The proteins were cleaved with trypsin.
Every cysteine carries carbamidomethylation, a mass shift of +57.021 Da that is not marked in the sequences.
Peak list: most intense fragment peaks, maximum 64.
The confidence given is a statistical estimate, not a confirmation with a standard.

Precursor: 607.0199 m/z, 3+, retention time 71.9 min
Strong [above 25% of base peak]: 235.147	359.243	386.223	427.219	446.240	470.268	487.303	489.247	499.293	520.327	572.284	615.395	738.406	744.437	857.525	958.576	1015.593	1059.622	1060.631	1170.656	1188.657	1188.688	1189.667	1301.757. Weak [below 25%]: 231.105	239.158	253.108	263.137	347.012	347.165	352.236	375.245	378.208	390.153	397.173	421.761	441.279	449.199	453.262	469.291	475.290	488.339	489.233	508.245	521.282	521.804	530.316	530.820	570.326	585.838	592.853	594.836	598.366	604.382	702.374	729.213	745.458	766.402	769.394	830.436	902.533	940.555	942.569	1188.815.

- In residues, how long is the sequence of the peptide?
  Its length is 16 residues.

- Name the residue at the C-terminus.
  Residue: arginine (R).

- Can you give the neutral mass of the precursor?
  1818.038 Da, where the mass equals 3 times (m/z − 1.00728).

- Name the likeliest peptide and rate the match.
  1. GVVVYLETTIEKQLAR (confident)

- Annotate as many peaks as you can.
  y3 359.243, y4 487.303, y5 615.395, y6 744.437, y7 857.525, y8 958.576, y9 1059.622, y9^2 530.316, y10 1188.657, y10^2 594.836, y11 1301.757, y4-18 469.291, y4-17 470.268, y5-17 598.366, y8-18 940.555, y9-17^2 521.804, y10-18 1170.656, y10-18^2 585.838, int. VVYL 475.290, int. IEKQ 499.293, y9^2 isotope 530.820, y9 isotope 1060.631, y10 isotope 1189.667

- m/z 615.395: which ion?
  Peak at m/z 615.395, assigned y5: the last 5 residues (KQLAR), charge 1+.

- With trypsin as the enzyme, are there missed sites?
  1: after K12.